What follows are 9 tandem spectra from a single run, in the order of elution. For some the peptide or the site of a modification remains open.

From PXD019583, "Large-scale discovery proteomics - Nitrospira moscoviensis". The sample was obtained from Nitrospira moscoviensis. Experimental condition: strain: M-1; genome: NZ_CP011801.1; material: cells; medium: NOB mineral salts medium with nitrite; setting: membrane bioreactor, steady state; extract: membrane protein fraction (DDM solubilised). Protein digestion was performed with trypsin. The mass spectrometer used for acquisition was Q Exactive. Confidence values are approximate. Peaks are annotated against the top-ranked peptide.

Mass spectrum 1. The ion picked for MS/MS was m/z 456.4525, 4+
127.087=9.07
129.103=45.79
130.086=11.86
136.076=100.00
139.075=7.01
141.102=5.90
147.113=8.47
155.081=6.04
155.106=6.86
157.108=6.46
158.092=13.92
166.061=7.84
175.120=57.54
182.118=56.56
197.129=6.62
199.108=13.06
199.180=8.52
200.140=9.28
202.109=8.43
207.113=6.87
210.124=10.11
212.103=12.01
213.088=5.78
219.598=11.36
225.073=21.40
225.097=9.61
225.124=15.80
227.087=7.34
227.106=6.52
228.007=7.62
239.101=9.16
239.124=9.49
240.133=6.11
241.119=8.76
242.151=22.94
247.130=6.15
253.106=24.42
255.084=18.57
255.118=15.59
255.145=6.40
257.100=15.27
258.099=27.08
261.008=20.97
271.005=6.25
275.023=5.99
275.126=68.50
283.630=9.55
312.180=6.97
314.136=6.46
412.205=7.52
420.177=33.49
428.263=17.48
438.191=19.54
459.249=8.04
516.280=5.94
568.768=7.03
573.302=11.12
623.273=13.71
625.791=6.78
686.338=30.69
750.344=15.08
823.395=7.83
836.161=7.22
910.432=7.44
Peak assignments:
y1 175.12
y2 312.18
y3 459.25
y6 750.34
b2 275.13
b3 438.19
b3++ 219.60
b4++ 255.12
b5++ 283.63
b6 623.27
y1-H2O 157.11
y1-NH3 158.09
y6-CH4SO 686.34
y8-CH4SO 910.43
b3-H2O 420.18
a2 247.13
internal GGP 212.10
internal PES 314.14
imm. Y 136.08
Proposed peptide: HHYAGGPESHGSM[Oxidation]FHR (0.99)
Mods: oxidation on M13
Explained intensity: 44%

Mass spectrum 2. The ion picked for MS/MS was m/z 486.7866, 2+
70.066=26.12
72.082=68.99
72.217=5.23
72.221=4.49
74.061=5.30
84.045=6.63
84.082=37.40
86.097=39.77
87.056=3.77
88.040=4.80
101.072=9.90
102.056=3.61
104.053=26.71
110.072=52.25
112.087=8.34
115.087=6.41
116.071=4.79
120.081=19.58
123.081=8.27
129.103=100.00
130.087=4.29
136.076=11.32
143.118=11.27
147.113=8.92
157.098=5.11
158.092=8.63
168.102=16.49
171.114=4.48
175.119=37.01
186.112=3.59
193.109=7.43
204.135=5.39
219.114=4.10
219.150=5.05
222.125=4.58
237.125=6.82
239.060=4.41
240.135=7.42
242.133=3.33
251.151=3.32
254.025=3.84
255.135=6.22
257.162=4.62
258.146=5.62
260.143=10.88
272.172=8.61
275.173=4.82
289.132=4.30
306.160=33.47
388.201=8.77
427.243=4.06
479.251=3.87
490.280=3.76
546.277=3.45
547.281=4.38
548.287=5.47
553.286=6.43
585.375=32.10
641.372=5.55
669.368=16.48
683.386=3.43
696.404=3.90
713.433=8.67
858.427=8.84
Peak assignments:
y1 175.12
y5 585.38
y6 713.43
b2 260.14
b3 388.20
y1-NH3 158.09
y6-NH3 696.40
b2-H2O 242.13
imm. P 70.07
imm. V 72.08
imm. T 74.06
imm. Q-NH3 84.05
imm. K-NH3 84.08
imm. L/I 86.10
imm. Q 101.07
imm. M 104.05
imm. R-NH3 112.09
Proposed peptide: MKQPVTLR (0.80)

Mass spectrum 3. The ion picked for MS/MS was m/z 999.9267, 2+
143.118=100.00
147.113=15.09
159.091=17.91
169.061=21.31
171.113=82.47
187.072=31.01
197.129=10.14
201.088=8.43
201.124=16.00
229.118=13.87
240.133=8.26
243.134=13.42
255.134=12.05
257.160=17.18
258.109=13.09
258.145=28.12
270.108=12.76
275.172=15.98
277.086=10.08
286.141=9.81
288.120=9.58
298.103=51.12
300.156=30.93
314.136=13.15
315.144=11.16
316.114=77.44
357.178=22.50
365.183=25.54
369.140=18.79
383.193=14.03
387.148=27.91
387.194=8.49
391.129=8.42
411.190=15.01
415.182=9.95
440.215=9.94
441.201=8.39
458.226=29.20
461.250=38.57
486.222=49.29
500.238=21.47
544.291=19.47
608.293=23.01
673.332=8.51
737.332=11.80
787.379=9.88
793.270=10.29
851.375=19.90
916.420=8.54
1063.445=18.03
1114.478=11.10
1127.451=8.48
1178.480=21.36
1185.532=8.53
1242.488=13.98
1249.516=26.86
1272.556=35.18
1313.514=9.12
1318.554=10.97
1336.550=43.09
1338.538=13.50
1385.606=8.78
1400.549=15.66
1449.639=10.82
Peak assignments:
y1 147.11
y2 275.17
y3 461.25
y4 608.29
y5 737.33
y6 851.38
y8 1127.45
y9 1242.49
y10 1313.51
y11 1400.55
b2 171.11
b3 300.16
b4 357.18
b5 486.22
y2-H2O 257.16
y2-NH3 258.15
y4-CH4SO 544.29
y5-CH4SO 673.33
y6-CH4SO 787.38
y7-CH4SO 916.42
y9-CH4SO 1178.48
y10-CH4SO 1249.52
y11-CH4SO 1336.55
y12-CH4SO 1449.64
a2 143.12
a5 458.23
internal VEG 286.14
internal EGE-H2O 298.10
internal EGE 316.11
internal M[Oxidation]EN 391.13
internal VEGE 415.18
imm. W 159.09
Proposed peptide: AVEGEISADM[Oxidation]ENEM[Oxidation]WQK (0.99)
Mods: oxidation on M10 and oxidation on M14
Explained intensity: 65%

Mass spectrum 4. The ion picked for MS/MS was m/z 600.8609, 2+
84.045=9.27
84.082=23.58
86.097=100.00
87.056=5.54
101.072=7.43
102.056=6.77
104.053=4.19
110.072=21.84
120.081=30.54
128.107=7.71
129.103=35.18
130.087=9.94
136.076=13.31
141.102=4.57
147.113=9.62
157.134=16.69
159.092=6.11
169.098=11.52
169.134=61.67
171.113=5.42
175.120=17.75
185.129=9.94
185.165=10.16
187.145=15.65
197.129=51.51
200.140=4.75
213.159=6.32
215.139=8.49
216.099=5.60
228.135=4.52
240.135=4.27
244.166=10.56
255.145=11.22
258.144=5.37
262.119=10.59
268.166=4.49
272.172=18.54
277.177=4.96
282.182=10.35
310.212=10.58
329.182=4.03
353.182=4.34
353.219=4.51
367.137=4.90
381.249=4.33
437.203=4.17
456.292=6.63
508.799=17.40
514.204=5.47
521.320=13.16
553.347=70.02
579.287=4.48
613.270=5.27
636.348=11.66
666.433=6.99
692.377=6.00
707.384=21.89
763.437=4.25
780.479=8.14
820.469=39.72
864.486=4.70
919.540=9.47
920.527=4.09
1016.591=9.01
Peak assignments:
y1 147.11
y4 521.32
y5 636.35
y6 707.38
y7 820.47
y8 919.54
y9 1016.59
y9++ 508.80
b2 185.13
b3 282.18
b4 381.25
y1-H2O 129.10
y1-NH3 130.09
a2 157.13
internal APV 268.17
internal PVL 310.21
imm. K-NH3 84.08
imm. L/I 86.10
imm. F 120.08
Proposed peptide: LAPVLADAFRK (0.99)
Mods: none
Explained intensity: 43%

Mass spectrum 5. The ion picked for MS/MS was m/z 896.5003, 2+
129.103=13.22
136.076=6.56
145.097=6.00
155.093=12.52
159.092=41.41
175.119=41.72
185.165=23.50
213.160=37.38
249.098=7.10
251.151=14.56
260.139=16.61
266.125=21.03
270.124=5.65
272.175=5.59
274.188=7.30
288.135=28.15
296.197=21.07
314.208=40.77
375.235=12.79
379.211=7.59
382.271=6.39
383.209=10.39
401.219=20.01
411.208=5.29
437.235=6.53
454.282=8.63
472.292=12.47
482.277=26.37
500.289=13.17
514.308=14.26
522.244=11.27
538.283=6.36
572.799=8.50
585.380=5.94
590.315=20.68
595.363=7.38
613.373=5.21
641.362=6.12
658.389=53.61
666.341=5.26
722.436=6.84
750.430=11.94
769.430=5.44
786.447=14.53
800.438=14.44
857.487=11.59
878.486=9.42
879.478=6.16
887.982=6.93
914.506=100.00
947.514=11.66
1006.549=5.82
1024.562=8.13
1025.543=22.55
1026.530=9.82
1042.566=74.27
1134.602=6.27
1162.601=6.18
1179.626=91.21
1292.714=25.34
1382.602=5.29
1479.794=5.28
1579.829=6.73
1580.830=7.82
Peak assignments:
y1 175.12
y2 274.19
y3 375.24
y6 658.39
y7 786.45
y8 857.49
y9 914.51
y10 1042.57
y11 1179.63
y11++ 590.32
y12 1292.71
y14 1579.83
b2 213.16
b3 314.21
b4 500.29
b5 613.37
b6 750.43
b7 878.49
b9 1006.55
b10 1134.60
y6-NH3 641.36
y10-H2O 1024.56
y10-NH3 1025.54
y11-NH3 1162.60
b3-H2O 296.20
b4-H2O 482.28
b5-H2O 595.36
b15-H2O++ 800.44
a2 185.17
a4 472.29
a5 585.38
a6 722.44
prec-NH3++ 887.98
internal LH 251.15
internal TW-CO 260.14
internal HQ 266.13
internal TW-H2O 270.12
internal TW 288.14
internal LHQ 379.21
internal LTW-H2O 383.21
internal LTW 401.22
imm. W 159.09
y14 iso1 1580.83
Proposed peptide: VLTWLHQGAQPSVTVR (0.99)
Mods: none
Explained intensity: 85%

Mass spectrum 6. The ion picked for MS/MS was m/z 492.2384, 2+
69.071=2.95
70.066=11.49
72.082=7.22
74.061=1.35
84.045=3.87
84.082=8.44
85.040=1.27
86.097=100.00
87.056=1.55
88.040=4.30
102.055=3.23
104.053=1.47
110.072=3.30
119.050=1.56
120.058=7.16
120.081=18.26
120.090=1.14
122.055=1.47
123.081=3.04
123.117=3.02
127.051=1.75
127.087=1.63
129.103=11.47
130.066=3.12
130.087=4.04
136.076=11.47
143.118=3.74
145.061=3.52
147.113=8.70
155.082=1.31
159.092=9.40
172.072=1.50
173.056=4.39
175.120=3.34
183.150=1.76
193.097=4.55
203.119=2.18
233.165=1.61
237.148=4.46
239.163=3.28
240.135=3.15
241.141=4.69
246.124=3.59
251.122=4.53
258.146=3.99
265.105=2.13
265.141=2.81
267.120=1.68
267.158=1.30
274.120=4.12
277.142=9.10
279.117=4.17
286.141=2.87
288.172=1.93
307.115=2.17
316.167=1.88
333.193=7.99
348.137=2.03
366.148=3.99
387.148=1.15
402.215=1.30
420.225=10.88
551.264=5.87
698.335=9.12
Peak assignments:
y1 147.11
y2 333.19
y3 420.23
y4 551.26
y5 698.34
b2 173.06
b3 286.14
y1-H2O 129.10
y1-NH3 130.09
y2-NH3 316.17
y3-H2O 402.22
a1 88.04
a2 145.06
a3 258.15
internal SW-CO 246.12
internal FM-CO 251.12
internal SW 274.12
internal FM 279.12
internal FMS-H2O 348.14
internal FMS 366.15
imm. K-NH3 84.08
imm. L/I 86.10
imm. M 104.05
imm. F 120.08
imm. W 159.09
Proposed peptide: DGIFMSWK (0.99)
Mods: none
Explained intensity: 65%

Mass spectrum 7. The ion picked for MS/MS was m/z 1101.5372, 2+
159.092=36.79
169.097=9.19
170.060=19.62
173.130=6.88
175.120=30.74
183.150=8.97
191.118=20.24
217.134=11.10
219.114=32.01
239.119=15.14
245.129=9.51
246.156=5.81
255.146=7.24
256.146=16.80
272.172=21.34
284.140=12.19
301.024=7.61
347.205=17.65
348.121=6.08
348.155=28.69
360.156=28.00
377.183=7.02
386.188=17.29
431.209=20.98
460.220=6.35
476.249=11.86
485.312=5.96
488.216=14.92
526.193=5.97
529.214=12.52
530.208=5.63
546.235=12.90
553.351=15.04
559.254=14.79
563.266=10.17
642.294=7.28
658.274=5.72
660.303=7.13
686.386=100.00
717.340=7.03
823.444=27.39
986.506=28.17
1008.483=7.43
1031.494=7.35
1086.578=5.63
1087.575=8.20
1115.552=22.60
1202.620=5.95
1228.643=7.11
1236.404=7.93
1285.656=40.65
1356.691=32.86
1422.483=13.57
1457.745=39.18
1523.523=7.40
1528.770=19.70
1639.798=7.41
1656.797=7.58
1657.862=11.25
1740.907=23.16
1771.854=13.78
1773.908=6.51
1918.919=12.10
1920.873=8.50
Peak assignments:
y1 175.12
y2 246.16
y3 347.21
y4 476.25
y6 686.39
y7 823.44
y8 986.51
y9 1115.55
y10 1228.64
y11 1285.66
y12 1356.69
y13 1457.75
y14 1528.77
y16 1771.85
y17 1918.92
y18++ 1008.48
b2 284.14
b3 431.21
b4 546.24
y15-NH3 1639.80
a2 256.15
internal PF-CO 217.13
internal PF 245.13
internal PFD 360.16
internal PFDQ 488.22
internal PFDQA 559.25
internal PFDQAT 660.30
imm. W 159.09
Proposed peptide: WPFDQATAGLEYHPIETAR (0.99)
Mods: none
Explained intensity: 60%

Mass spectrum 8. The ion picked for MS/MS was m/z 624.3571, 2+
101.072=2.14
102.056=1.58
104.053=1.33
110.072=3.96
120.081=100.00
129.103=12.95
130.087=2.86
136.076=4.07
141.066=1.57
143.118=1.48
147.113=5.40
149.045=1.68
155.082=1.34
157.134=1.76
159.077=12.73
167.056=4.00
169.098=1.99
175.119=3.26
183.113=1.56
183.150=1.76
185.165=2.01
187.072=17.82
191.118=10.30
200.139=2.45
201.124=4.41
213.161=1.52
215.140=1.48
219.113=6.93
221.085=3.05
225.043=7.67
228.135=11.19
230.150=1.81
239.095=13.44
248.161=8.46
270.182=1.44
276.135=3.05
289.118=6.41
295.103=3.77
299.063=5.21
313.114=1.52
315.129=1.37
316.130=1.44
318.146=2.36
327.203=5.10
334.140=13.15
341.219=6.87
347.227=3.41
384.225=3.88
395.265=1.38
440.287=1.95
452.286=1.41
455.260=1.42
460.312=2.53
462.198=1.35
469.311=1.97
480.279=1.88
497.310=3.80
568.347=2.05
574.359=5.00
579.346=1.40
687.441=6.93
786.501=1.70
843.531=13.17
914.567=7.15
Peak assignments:
y1 147.11
y2 248.16
y3 347.23
y4 460.31
y5 574.36
y6 687.44
y8 843.53
y9 914.57
b2 187.07
b3 334.14
b5 462.20
y1-H2O 129.10
y1-NH3 130.09
y2-H2O 230.15
b3-H2O 316.13
a2 159.08
internal VT-H2O 183.11
internal VI-CO 185.17
internal AF-CO 191.12
internal IN-CO 200.14
internal VT 201.12
internal VI 213.16
internal AF 219.11
internal IN 228.14
internal GVI 270.18
internal FAG 276.14
internal VIN 327.20
internal INL 341.22
internal GVIN 384.23
internal VINL 440.29
imm. F 120.08
Proposed peptide: DAFAGVINLVTK (0.99)
Mods: none
Explained intensity: 75%

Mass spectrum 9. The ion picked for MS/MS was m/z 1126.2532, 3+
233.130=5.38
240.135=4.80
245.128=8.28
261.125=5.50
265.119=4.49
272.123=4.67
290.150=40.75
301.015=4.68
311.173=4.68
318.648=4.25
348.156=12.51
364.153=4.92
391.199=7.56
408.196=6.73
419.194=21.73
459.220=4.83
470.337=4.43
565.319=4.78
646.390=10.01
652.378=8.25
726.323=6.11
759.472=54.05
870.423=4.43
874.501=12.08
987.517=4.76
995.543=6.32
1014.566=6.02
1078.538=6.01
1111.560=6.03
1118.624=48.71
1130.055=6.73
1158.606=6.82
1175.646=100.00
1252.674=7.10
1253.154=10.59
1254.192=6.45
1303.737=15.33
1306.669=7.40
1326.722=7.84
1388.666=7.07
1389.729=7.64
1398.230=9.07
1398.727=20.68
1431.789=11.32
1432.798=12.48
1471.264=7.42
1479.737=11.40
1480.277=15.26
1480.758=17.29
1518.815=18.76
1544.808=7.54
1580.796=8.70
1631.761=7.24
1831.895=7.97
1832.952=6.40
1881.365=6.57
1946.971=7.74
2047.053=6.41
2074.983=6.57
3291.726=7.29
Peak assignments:
y6 646.39
y7 759.47
y8 874.50
y10 1118.62
y11 1175.65
y12 1303.74
y12++ 652.38
y14 1431.79
y15 1518.82
y24++ 1252.67
y27++ 1398.23
b3 290.15
b4 419.19
b15 1631.76
b22++ 1130.06
y11-NH3 1158.61
y27-NH3++ 1389.73
y28-NH3++ 1471.26
b29-H2O++ 1479.74
a4 391.20
internal PF 245.13
internal FAE 348.16
internal AEY 364.15
y27++ iso1 1398.73
y14 iso1 1432.80
Proposed peptide: AFAEYGSFTTLRESAQVSGAKGPFDLSASLLR (0.90)
Mods: none
Explained intensity: 67%